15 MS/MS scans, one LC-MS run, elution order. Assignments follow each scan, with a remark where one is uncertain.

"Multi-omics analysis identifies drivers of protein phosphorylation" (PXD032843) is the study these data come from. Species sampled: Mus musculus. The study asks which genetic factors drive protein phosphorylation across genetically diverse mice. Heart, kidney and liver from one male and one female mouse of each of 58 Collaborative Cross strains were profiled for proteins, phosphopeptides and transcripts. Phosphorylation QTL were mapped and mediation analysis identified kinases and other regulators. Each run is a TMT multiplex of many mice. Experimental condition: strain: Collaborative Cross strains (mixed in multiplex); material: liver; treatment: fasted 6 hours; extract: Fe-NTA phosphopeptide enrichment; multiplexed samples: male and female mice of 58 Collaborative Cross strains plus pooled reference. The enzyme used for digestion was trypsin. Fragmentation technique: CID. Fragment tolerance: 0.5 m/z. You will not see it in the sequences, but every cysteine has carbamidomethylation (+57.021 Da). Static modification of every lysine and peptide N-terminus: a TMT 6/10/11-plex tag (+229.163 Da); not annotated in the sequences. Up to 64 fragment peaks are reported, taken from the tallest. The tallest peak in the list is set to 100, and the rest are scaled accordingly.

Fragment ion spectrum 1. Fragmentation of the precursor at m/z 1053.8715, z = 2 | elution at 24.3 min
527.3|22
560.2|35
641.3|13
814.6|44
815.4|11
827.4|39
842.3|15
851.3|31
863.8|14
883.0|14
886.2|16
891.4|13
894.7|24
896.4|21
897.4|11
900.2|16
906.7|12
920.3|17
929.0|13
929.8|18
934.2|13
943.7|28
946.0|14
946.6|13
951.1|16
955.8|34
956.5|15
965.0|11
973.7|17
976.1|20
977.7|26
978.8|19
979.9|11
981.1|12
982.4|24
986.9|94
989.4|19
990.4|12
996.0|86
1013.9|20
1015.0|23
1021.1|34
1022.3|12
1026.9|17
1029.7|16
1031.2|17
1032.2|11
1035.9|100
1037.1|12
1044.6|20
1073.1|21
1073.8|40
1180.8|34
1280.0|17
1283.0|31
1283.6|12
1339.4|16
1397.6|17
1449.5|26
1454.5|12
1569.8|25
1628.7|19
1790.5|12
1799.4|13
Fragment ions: 883.0 -> y8 | 1280.0 -> y11 | 1790.5 -> y16 | 527.3 -> b3 | 641.3 -> b4 | 827.4 -> b6 | 1339.4 -> b10 | 1454.5 -> b11 | 1569.8 -> b12 | 896.4 -> b7-H3PO4 | 897.4 -> b7-H3PO4 isotope
Leading candidate: SPLNDAS[Phospho]DDDDDDDSSD
Confidence in the match: strong, 90%
Could also be: none found
PTMs: phosphorylation on S7; Theoretical neutral mass: 2105.7273 Da

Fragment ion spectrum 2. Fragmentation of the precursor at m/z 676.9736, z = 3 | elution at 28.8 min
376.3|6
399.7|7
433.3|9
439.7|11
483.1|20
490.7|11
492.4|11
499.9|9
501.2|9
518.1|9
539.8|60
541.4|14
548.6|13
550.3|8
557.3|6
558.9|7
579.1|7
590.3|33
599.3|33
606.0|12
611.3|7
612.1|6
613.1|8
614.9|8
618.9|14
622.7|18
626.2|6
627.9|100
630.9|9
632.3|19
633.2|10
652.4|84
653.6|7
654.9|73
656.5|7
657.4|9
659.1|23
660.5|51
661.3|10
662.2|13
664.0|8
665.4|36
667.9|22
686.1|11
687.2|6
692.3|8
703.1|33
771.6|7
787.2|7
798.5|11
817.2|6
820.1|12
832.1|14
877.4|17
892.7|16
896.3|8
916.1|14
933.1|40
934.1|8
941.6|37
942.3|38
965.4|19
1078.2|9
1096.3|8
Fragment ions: 518.1 -> y4 | 703.1 -> y6 | 832.1 -> y7 | 933.1 -> y8 | 896.3 -> b7 | 492.4 -> b8++ | 1096.3 -> b9 | 548.6 -> b9++ | 599.3 -> b10++ | 664.0 -> b11++ | 692.3 -> b12++ | 820.1 -> b14++ | 877.4 -> b15++ | 942.3 -> b16++ | 686.1 -> y6-NH3 | 483.1 -> b8-H2O++ | 539.8 -> b9-H2O++ | 550.3 -> b10-H3PO4++ | 590.3 -> b10-H2O++ | 614.9 -> b11-H3PO4++ | 654.9 -> b11-H2O++ | 892.7 -> b16-H3PO4++ | 499.9 -> b9-H3PO4++ or y4-H2O | 687.2 -> y6-NH3 isotope | 934.1 -> y8 isotope
Leading candidate: GQGS[Phospho]VSASITEGQQNEQ
Confidence in the match: weak, 60%
Could also be: GQGSVS[Phospho]ASITEGQQNEQ (very weak, 25%)
Same sequence; the site is what is uncertain.

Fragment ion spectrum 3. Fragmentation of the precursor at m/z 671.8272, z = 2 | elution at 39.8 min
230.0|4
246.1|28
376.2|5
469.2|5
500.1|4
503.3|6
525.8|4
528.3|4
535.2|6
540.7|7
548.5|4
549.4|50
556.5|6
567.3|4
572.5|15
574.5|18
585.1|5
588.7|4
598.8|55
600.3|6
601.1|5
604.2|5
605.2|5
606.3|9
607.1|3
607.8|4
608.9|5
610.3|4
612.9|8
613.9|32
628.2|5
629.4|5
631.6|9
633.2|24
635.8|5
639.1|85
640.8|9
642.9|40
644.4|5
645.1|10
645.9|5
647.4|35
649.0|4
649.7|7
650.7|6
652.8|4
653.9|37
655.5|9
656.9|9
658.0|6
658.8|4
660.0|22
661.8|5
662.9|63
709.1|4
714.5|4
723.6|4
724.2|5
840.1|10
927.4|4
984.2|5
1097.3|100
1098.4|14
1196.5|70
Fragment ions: 246.1 -> y2 | 503.3 -> y5 | 840.1 -> b5 | 927.4 -> b6 | 984.2 -> b7 | 1097.3 -> b8 | 1196.5 -> b9 | 600.3 -> y6-H2O | 528.3 -> b3-H3PO4 | 662.9 -> p-H2O++
Leading candidate: QTS[Phospho]VDSGIVQ
Confidence in the match: weak, 55%
Could also be: QT[Phospho]SVDSGIVQ (very weak, 20%); QTSVDS[Phospho]GIVQ (very weak, 20%)
Same sequence; the site is what is uncertain.

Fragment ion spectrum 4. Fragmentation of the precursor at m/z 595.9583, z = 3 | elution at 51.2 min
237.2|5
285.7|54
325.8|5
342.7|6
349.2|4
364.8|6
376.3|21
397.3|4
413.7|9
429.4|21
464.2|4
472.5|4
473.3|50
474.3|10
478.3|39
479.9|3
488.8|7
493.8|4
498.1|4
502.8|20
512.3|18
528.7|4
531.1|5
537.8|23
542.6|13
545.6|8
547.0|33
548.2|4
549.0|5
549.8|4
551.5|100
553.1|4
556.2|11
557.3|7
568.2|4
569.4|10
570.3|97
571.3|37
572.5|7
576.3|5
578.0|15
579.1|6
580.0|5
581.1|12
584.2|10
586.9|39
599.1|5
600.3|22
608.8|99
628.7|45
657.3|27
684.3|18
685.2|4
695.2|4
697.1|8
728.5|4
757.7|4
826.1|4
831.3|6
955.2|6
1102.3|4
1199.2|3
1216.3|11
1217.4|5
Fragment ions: 376.3 -> y1 | 473.3 -> y2 | 237.2 -> y2++ | 570.3 -> y3 | 285.7 -> y3++ | 684.3 -> y4 | 342.7 -> y4++ | 831.3 -> y5 | 695.2 -> y9++ | 697.1 -> b3 | 349.2 -> b3++ | 826.1 -> b4 | 413.7 -> b4++ | 955.2 -> b5 | 478.3 -> b5++ | 1102.3 -> b6 | 551.5 -> b6++ | 1216.3 -> b7 | 608.8 -> b7++ | 657.3 -> b8++ | 599.1 -> b3-H3PO4 | 364.8 -> b4-H3PO4++ | 429.4 -> b5-H3PO4++ | 502.8 -> b6-H3PO4++ | 542.6 -> b6-H2O++ | 474.3 -> y2 isotope | 571.3 -> y3 isotope | 685.2 -> y4 isotope | 1217.4 -> b7 isotope
Leading candidate: S[Phospho]YHEEFNPPK
Confidence in the match: very strong, 99%
Could also be: none found
PTMs: phosphorylation on S1; Theoretical neutral mass: 1784.8540 Da

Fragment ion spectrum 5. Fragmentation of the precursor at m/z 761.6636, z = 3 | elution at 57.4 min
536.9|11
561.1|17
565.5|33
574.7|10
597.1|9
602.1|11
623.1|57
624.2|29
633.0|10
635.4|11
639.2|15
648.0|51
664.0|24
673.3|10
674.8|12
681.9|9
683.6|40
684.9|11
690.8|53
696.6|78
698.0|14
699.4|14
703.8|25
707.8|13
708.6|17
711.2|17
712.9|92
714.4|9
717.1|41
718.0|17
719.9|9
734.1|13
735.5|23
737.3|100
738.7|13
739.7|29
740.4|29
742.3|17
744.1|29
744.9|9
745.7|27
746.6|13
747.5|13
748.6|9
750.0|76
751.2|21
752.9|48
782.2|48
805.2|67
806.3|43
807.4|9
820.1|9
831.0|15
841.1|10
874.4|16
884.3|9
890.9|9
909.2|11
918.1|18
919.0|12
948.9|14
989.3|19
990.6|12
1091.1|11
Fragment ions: 623.1 -> y5 | 909.2 -> y8 | 648.0 -> y11++ | 739.7 -> y13++ | 805.2 -> b6 | 989.3 -> b8 | 884.3 -> b7-H2O | 536.9 -> b9-H3PO4++ | 690.8 -> y13-H3PO4++ or y12++ | 734.1 -> b5 or y6-NH3 | 624.2 -> y5 isotope | 806.3 -> b6 isotope
Leading candidate: LSGSCAPST[Phospho]GFASQPSS[Phospho]PR
Confidence in the match: very weak, 25%
Could also be: LSGSCAPSTGFAS[Phospho]QPSS[Phospho]PR (very weak, 25%); LSGSCAPS[Phospho]TGFASQPSS[Phospho]PR (very weak, 20%); LSGSCAPST[Phospho]GFASQPS[Phospho]SPR (very weak, 10%)
Same sequence; the site is what is uncertain.

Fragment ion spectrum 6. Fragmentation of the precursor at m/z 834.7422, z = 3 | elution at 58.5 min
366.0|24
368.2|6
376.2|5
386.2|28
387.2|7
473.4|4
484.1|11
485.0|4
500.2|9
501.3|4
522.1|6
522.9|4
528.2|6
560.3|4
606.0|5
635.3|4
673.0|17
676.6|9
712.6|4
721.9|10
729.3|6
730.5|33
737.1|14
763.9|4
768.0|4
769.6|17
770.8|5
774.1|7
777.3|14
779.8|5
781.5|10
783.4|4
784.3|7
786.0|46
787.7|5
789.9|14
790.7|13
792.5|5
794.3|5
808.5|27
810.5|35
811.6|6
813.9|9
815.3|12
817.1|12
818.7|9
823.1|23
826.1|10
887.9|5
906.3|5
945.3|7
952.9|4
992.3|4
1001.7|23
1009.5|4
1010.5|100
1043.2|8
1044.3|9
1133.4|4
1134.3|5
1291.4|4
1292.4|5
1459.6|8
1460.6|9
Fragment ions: 500.2 -> y4 | 1133.4 -> y10 | 1291.4 -> y12 | 484.1 -> b2 | 777.3 -> b5 | 906.3 -> b6 | 1001.7 -> b17++ | 673.0 -> y13-H2O++ | 789.9 -> y15-H2O++ | 386.2 -> b2-H3PO4 | 808.5 -> b6-H3PO4 | 721.9 -> y14-NH3++ or y14-H2O++ | 730.5 -> y14++ or b13-H3PO4++ | 387.2 -> b2-H3PO4 isotope | 485.0 -> b2 isotope
Leading candidate: SS[Phospho]PPVEHPAGTSTTDNDVIIR
Confidence in the match: strong, 95%
Could also be: S[Phospho]SPPVEHPAGTSTTDNDVIIR (very weak, 5%)
Same sequence; the site is what is uncertain.
PTMs: phosphorylation on S2; Theoretical neutral mass: 2501.2002 Da

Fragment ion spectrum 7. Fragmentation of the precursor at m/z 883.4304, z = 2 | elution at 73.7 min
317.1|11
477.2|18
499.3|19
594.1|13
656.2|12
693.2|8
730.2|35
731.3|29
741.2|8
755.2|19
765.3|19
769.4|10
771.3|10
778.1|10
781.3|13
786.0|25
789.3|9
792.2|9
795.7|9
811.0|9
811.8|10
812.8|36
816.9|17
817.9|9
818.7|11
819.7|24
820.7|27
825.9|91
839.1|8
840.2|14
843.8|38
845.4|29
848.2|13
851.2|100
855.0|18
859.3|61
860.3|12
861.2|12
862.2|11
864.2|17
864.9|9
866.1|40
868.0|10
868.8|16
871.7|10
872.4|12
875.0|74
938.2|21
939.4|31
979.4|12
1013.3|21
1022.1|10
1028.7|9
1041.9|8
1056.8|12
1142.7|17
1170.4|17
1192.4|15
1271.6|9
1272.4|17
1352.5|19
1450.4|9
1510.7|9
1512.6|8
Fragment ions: 730.2 -> y6 | 1352.5 -> y11 | 317.1 -> b1 | 656.2 -> b4 | 979.4 -> y8-NH3 | 499.3 -> a3
Leading candidate: SPLENS[Phospho]VPCLANR
Confidence in the match: strong, 85%
Could also be: none found
PTMs: phosphorylation on S6; Theoretical neutral mass: 1764.8433 Da

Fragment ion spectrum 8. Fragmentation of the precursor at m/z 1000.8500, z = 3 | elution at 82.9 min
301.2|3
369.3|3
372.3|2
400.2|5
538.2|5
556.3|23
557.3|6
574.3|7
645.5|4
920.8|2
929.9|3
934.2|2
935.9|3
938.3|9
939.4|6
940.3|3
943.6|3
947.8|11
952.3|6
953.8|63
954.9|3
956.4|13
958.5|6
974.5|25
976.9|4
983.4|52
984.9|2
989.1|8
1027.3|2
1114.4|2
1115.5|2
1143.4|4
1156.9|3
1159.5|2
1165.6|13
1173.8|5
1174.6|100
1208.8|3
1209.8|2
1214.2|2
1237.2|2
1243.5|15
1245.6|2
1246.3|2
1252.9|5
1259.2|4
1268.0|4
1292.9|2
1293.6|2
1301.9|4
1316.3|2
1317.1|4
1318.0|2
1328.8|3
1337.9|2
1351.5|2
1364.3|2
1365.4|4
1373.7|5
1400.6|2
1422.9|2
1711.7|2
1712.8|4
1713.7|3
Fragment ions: 369.3 -> y3 | 1328.8 -> y13 | 1711.7 -> y18 | 983.4 -> y20++ | 1165.6 -> y23++ | 1214.2 -> y24++ | 301.2 -> b1 | 400.2 -> b2 | 574.3 -> b4 | 1208.8 -> y25-H3PO4++ | 1301.9 -> y27-H3PO4++ | 556.3 -> b4-H2O | 1268.0 -> b25-H3PO4++ | 1316.3 -> b26-H3PO4++ | 938.3 -> b18-H3PO4++ or b8-H3PO4 | 974.5 -> y20-NH3++ or y20-H2O++ | 557.3 -> b4-H2O isotope
Leading candidate: AVSSPPTS[Phospho]PRPGSAATISSSASNIVPPR
Confidence in the match: moderate, 65%
Could also be: AVSSPPTSPRPGS[Phospho]AATISSSASNIVPPR (very weak, 15%); AVSSPPTSPRPGSAAT[Phospho]ISSSASNIVPPR (very weak, 5%)
Same sequence; the site is what is uncertain.

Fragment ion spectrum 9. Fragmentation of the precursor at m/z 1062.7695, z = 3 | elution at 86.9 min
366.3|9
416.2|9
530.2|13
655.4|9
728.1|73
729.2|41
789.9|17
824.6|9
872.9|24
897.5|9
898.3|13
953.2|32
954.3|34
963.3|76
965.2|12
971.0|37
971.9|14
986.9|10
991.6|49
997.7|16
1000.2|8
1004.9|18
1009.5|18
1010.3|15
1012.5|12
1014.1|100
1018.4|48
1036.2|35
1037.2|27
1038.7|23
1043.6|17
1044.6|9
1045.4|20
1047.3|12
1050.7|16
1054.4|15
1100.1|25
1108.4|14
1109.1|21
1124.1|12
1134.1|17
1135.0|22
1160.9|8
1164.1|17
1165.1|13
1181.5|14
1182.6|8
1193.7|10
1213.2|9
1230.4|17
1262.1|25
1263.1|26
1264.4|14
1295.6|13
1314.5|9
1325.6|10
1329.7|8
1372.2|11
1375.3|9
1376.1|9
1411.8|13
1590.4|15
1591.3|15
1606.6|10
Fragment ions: 971.0 -> y8 | 1134.1 -> y9 | 1262.1 -> y11 | 1375.3 -> y12 | 1590.4 -> y14 | 416.2 -> b2 | 530.2 -> b3 | 728.1 -> b5 | 953.2 -> b7 | 1054.4 -> b8 | 963.3 -> b17++ | 991.6 -> b18++ | 1108.4 -> b20++ | 1164.1 -> y11-H3PO4 | 789.9 -> b14-H2O++ | 897.5 -> b16-H2O++ | 954.3 -> b17-H2O++ | 1036.2 -> y9-H3PO4 or b8-H2O | 729.2 -> b5 isotope | 971.9 -> y8 isotope | 1165.1 -> y11-H3PO4 isotope | 1376.1 -> y12 isotope | 1591.3 -> y14 isotope
Leading candidate: ADNPTPQTPGTSSLSQLGAYGDS[Phospho]EDS[Phospho]DS
Confidence in the match: very weak, 35%
Could also be: ADNPTPQTPGTSSLSQLGAYGDS[Phospho]EDSDS[Phospho] (very weak, 30%); ADNPTPQTPGTSSLSQLGAYGDSEDS[Phospho]DS[Phospho] (very weak, 20%)
Same sequence; the site is what is uncertain.

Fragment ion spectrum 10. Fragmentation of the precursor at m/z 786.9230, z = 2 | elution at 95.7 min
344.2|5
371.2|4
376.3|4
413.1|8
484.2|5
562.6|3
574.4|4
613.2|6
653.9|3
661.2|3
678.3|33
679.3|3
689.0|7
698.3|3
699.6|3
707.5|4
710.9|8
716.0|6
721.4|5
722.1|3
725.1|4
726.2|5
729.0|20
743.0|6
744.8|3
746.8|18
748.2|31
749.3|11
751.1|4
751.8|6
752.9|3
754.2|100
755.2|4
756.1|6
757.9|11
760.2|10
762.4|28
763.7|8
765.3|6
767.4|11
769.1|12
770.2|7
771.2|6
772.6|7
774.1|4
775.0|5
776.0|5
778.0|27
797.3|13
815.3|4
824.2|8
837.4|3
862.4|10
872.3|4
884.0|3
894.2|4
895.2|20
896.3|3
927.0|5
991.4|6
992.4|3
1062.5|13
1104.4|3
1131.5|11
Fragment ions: 371.2 -> y3 | 678.3 -> y6 | 749.3 -> y7 | 862.4 -> y8 | 1062.5 -> y10 | 344.2 -> b1 | 824.2 -> b5 | 895.2 -> b6 | 1131.5 -> y11-H3PO4 | 413.1 -> b2-H3PO4 | 613.2 -> b4-H3PO4 | 726.2 -> b5-H3PO4 | 797.3 -> b6-H3PO4 | 894.2 -> b7-H3PO4 | 1104.4 -> b9-H3PO4 | 778.0 -> p-H2O++ | 679.3 -> y6 isotope | 896.3 -> b6 isotope
Leading candidate: NS[Phospho]AEIAPPLPVR
Confidence in the match: very strong, 99%
Could also be: none found
PTMs: phosphorylation on S2; Theoretical neutral mass: 1571.8275 Da

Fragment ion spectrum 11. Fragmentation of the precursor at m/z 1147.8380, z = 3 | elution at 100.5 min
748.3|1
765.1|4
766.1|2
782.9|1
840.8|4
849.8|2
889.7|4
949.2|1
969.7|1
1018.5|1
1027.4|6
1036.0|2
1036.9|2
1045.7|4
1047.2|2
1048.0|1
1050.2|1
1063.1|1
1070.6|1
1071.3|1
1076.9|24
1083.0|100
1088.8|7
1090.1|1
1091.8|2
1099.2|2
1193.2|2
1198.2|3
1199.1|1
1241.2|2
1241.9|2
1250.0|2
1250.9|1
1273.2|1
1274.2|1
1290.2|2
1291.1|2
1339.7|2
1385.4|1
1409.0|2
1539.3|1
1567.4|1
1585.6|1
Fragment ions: 765.1 -> y6 | 1047.2 -> y8 | 1291.1 -> y10 | 1339.7 -> b7 | 1198.2 -> b15++ | 849.8 -> y20-H3PO4+++ | 840.8 -> b10-H3PO4++ | 1027.4 -> b13-H3PO4++ | 766.1 -> y6 isotope
Leading candidate: KLPELNWRS[Phospho]DEEDEDS[Phospho]DFGEEQR
Confidence in the match: strong, 90%
Could also be: none found
PTMs: phosphorylation on S9 and phosphorylation on S16; Theoretical neutral mass: 3440.4853 Da

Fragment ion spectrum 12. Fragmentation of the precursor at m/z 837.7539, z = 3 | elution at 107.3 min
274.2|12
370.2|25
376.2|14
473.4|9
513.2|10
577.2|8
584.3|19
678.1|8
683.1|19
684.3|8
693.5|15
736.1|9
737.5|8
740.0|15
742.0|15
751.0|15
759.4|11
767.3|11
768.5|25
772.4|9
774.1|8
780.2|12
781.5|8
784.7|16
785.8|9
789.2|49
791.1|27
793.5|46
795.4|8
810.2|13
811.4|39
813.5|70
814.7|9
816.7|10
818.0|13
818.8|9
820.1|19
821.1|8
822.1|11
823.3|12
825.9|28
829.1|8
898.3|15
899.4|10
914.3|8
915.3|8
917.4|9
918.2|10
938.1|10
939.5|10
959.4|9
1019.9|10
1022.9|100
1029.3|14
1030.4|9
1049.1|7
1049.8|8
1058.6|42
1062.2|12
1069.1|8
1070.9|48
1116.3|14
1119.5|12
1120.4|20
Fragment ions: 376.2 -> y1 | 513.2 -> y2 | 584.3 -> y3 | 898.3 -> y7 | 1029.3 -> y8 | 781.5 -> y13++ | 742.0 -> b12++ | 767.3 -> y5-NH3 | 823.3 -> y6-H2O | 1049.1 -> y19-H2O++ | 577.2 -> b3-H2O | 899.4 -> y7 isotope | 1030.4 -> y8 isotope
Leading candidate: S[Phospho]PTGPSNSFLANMGGTVAHK
Confidence in the match: very weak, 35%
Could also be: SPTGPSNS[Phospho]FLANMGGTVAHK (very weak, 30%); SPTGPS[Phospho]NSFLANMGGTVAHK (very weak, 20%); SPT[Phospho]GPSNSFLANMGGTVAHK (very weak, 10%)
Same sequence; the site is what is uncertain.

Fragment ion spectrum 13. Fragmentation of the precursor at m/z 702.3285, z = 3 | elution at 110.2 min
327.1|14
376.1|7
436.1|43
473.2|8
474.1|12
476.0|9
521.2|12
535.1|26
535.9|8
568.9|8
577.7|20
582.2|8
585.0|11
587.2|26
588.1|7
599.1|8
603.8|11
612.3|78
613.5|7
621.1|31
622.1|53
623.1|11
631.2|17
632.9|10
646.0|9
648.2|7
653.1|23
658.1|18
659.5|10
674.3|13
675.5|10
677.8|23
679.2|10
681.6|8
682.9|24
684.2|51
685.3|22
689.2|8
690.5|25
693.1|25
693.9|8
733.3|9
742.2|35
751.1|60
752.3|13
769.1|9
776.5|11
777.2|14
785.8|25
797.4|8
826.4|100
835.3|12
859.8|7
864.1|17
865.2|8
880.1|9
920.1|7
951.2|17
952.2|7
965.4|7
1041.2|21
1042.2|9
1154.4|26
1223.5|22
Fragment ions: 436.1 -> y3 | 535.1 -> y4 | 622.1 -> y5 | 751.1 -> y6 | 376.1 -> y6++ | 864.1 -> y7 | 951.2 -> y8 | 476.0 -> y8++ | 690.5 -> y12++ | 1041.2 -> b7 | 1154.4 -> b8 | 577.7 -> b8++ | 621.1 -> b9++ | 677.8 -> b10++ | 742.2 -> b11++ | 785.8 -> b12++ | 835.3 -> b13++ | 612.3 -> b9-H2O++ | 693.1 -> b11-H3PO4++ | 826.4 -> b13-H2O++ | 733.3 -> b11-H2O++ or y6-H2O | 535.9 -> y4 isotope | 623.1 -> y5 isotope | 865.2 -> y7 isotope | 952.2 -> y8 isotope | 1042.2 -> b7 isotope
Leading candidate: LTS[Phospho]DAEDLSLESVCTR
Confidence in the match: moderate, 65%
Could also be: LT[Phospho]SDAEDLSLESVCTR (very weak, 30%)
Same sequence; the site is what is uncertain.

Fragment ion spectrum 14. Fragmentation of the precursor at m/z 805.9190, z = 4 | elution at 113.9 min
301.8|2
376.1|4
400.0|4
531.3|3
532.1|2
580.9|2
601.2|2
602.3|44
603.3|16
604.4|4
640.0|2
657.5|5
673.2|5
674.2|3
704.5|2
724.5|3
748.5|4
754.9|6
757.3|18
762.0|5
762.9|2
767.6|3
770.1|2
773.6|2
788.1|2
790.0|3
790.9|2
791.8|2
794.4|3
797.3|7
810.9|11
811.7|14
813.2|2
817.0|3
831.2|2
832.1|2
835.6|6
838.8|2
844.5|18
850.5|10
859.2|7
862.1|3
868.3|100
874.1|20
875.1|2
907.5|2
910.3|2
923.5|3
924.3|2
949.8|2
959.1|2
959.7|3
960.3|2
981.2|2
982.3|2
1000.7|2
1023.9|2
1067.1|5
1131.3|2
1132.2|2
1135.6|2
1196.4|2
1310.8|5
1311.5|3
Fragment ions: 376.1 -> y1 | 602.3 -> y3 | 673.2 -> y4 | 960.3 -> y7 | 810.9 -> b13++ | 923.5 -> b15++ | 959.1 -> b16++ | 757.3 -> y5-NH3 | 531.3 -> b8-H3PO4++ | 762.0 -> b13-H3PO4++ | 850.5 -> b14-H2O++ | 874.1 -> b15-H3PO4++ | 603.3 -> y3 isotope | 674.2 -> y4 isotope
Leading candidate: MPALRPPS[Phospho]PGPPLPQASQEEGTAPEK
Confidence in the match: strong, 90%
Could also be: none found
PTMs: phosphorylation on S8; Theoretical neutral mass: 3219.6405 Da

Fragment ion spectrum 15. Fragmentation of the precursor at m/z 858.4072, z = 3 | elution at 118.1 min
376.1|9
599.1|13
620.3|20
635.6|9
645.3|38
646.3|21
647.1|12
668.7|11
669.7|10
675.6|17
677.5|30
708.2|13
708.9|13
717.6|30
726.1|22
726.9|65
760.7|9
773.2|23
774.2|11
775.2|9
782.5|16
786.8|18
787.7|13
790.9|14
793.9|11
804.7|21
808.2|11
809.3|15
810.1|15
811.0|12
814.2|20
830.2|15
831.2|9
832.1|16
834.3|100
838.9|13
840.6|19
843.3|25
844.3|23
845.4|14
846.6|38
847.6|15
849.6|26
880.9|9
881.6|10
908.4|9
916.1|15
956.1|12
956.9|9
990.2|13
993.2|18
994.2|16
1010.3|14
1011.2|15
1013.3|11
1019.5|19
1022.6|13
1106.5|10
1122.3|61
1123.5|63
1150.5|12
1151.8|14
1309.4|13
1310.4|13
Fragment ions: 645.3 -> y5 | 843.3 -> y7 | 1010.3 -> y8 | 726.1 -> y13++ | 790.9 -> y14++ | 773.2 -> b5 | 830.2 -> b6 | 1122.3 -> b8 | 782.5 -> b13++ | 908.4 -> y17-H3PO4++ | 916.1 -> b16-H3PO4++ | 677.5 -> y12++ or y13-H3PO4++ | 993.2 -> b7 or y8-NH3 | 1013.3 -> b17++ or b18-H3PO4++ | 646.3 -> y5 isotope | 774.2 -> b5 isotope | 831.2 -> b6 isotope
Leading candidate: SDLDLGYEPEGSAS[Phospho]PTPPYLR
Confidence in the match: moderate, 75%
Could also be: SDLDLGYEPEGSASPT[Phospho]PPYLR (very weak, 20%)
Same sequence; the site is what is uncertain.